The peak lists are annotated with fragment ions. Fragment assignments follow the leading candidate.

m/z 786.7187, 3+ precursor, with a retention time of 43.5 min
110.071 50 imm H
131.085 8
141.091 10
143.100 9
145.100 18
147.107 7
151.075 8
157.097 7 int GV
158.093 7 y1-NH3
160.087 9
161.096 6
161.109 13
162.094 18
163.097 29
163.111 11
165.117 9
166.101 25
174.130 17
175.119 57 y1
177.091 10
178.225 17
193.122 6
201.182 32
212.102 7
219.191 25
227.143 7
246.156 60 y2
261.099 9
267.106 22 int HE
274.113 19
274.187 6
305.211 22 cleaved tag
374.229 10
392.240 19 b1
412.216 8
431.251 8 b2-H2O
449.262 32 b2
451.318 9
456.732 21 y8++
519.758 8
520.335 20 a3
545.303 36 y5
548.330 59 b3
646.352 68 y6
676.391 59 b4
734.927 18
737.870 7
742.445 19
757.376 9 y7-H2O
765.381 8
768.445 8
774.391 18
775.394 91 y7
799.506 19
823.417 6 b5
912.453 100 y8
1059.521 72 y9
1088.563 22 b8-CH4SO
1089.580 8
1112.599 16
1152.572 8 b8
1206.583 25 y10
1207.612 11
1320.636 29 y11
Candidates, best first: {"(+304.21)-SGVQM(+15.99)NTNFFHETGLEAR": "99%"}
Mods: an iTRAQ 8-plex tag on the N-terminus and oxidation on M5
Formula: C94[13C]7H156N29[15N]O33S
Monoisotopic mass: 2357.1377 Da
Bond coverage: 14 of 17
From protein: Apolipoprotein B (APOB, E1BNR0)
Order not fixed by the main ion series: N6-T7, G14-E16

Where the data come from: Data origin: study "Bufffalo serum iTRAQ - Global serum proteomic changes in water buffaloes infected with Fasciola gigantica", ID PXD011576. The sample is from Bos taurus. Conditions of this sample: material: serum; extract: abundant protein depletion (ProteoMiner), tryptic peptides. The digestion used trypsin. Fragmentation was carried out by HCD, with LTQ Orbitrap as the instrument.